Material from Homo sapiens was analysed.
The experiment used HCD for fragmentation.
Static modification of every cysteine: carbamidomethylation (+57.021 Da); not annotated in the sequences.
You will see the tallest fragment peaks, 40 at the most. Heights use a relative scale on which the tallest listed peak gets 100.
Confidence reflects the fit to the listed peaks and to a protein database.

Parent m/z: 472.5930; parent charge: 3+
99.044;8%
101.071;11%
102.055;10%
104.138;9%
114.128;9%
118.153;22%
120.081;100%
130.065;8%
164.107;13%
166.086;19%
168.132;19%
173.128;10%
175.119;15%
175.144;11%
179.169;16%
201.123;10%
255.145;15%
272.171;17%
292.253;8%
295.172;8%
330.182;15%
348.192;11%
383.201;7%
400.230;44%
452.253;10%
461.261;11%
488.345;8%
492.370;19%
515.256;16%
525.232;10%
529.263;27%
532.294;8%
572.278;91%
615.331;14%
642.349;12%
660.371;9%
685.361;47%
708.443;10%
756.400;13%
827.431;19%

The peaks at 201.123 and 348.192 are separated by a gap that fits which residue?
The observed gap, 147.069, agrees with the residue mass of phenylalanine (F), 147.068.

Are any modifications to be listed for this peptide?
No, none.

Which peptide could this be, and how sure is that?
LSFIQAALGDQPR
Match probability: 99%

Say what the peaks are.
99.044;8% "unassigned"
101.071;11% "imm Q"
102.055;10% "unassigned"
104.138;9% "unassigned"
114.128;9% "unassigned"
118.153;22% "unassigned"
120.081;100% "imm F"
130.065;8% "unassigned"
164.107;13% "unassigned"
166.086;19% "unassigned"
168.132;19% "unassigned"
173.128;10% "a2"
175.119;15% "y1"
175.144;11% "unassigned"
179.169;16% "unassigned"
201.123;10% "b2"
255.145;15% "y2-NH3"
272.171;17% "y2"
292.253;8% "unassigned"
295.172;8% "unassigned"
330.182;15% "b3-H2O"
348.192;11% "b3"
383.201;7% "y3-NH3"
400.230;44% "y3"
452.253;10% "unassigned"
461.261;11% "unassigned"
488.345;8% "unassigned"
492.370;19% "unassigned"
515.256;16% "y4"
525.232;10% "unassigned"
529.263;27% "unassigned"
532.294;8% "unassigned"
572.278;91% "y5"
615.331;14% "unassigned"
642.349;12% "unassigned"
660.371;9% "b6"
685.361;47% "y6"
708.443;10% "unassigned"
756.400;13% "y7"
827.431;19% "y8"